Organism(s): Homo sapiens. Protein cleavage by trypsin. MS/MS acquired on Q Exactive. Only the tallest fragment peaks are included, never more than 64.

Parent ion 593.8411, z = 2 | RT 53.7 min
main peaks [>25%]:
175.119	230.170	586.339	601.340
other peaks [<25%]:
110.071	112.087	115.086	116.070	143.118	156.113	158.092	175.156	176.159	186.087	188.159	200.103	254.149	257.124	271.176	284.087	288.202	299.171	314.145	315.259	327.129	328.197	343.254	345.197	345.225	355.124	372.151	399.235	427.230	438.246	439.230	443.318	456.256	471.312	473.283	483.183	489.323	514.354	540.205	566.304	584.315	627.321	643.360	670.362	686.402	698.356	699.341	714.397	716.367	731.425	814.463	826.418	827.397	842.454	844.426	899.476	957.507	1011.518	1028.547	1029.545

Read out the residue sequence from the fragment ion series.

For precursor m/z 593.8411 and charge 2+: neutral mass 1185.668 Da.

Series: y; read from: C-terminus; start: water plus a proton (19.018):
y1 175.119: +156.101 = R
y2 288.202: +113.083 = L/I
y3 345.225: +57.023 = G
y4 473.283: +128.058 = Q
y 601.340: +128.057 = possibly Q, or A + G
y 716.367: +115.027 = possibly D
y 844.426: +128.059 = Q
Last y -> MH+ (whole peptide): 342.25 = L/I with the terminal +229.16

Take a proton (1.007) as the start and read the b series from the N-terminus:
b1 343.254: +342.247 = L/I with the terminal +229.16
b2 471.312: +128.058 = Q
b3 586.339: +115.027 = possibly D
b4 643.360: +57.021 = G
b5 714.397: +71.037 = A
b6 842.454: +128.057 = Q
b7 899.476: +57.022 = G
Interval from the last b ion to the full peptide (MH+ less H2O): 269.19 = possibly L/I + R

Partial sequence: [TMT6plex]-LQ[115.027 Da]GAQGLR. L is written for L/I.

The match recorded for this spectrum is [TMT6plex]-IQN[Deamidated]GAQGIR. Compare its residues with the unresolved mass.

N[Deamidated] accounts for the 115.027 gap (calc. 115.027).
Calculated mass 1185.667 Da; observed 1185.668 Da.

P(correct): 99%
Annotated peaks: 112.087 is immonium R-NH3 | 158.092 is y1-NH3+ | 175.119 is y1+ | 186.087 is internal QG | 200.103 is internal AQ | 230.170 is tag ion | 257.124 is internal GAQ | 271.176 is y2-NH3+ | 288.202 is y2+ | 299.171 is internal QGI | 314.145 is internal GAQG | 315.259 is a1+ | 328.197 is y3-NH3+ | 343.254 is b1+ | 345.225 is y3+ | 372.151 is internal QN[Deamidated]GA | 443.318 is a2+ | 456.256 is y4-NH3+ | 471.312 is b2+ | 473.283 is y4+ | 584.315 is y6-NH3+ | 586.339 is b3+ | 601.340 is y6+ | 643.360 is b4+ | 686.402 is a5+ | 699.341 is y7-NH3+ | 714.397 is b5+ | 716.367 is y7+ | 814.463 is a6+ | 827.397 is y8-NH3+ | 842.454 is b6+ | 844.426 is y8+ | 899.476 is b7+